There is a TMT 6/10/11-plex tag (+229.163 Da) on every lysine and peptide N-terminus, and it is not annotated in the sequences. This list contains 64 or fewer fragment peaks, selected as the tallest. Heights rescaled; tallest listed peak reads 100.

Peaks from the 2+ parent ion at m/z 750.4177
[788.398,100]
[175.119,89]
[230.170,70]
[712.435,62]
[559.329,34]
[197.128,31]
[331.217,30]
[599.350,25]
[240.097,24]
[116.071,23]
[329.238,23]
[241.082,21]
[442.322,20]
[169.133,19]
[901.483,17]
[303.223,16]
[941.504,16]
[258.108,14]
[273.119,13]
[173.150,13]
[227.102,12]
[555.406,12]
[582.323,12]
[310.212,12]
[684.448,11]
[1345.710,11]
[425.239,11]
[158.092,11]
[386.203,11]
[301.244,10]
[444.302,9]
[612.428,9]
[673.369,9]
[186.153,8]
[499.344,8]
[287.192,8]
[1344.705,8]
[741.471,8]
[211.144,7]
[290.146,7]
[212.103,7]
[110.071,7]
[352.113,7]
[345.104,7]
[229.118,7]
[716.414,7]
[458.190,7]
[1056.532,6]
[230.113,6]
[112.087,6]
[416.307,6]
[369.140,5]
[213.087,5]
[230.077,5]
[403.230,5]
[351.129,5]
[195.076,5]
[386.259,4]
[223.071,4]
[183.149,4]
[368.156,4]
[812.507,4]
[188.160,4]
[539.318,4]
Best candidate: TIDNDIPVIDR
Match confidence: confident, 99%
Calculated monoisotopic mass: 1498.8194 Da | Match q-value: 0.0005 | Source protein: ATP-dependent 6-phosphofructokinase (PFK, A0A9D4WK30) | Order taken from the database: P7-V8
Peak annotations:
imm R-NH3	112.087
y1-NH3	158.092
internal-PV-CO	169.133
y1	175.119
internal-IP-CO	183.149
internal-PV	197.128
internal-IP	211.144
internal-ID	229.118
internal-DN	230.077
cleaved tag	230.170
y2-NH3	273.119
y2	290.146
a1	303.223
internal-IPV	310.212
b1	331.217
internal-DND	345.104
y3-NH3	386.203
y3	403.230
a2	416.307
internal-DIPV	425.239
b2	444.302
internal-IDND	458.190
b3	559.329
y5-NH3	582.323
y5	599.350
b4	673.369
y6	712.435
b5	788.398
b6	901.483
y8	941.504
y9	1056.532

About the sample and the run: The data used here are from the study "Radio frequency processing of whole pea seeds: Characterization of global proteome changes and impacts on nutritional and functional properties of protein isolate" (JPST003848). The sample was taken from Lathyrus oleraceus subsp. oleraceus. Recorded for this sample: material: seed protein isolate. Protein digestion was performed with trypsin. MS/MS on Q Exactive, fragmentation by HCD.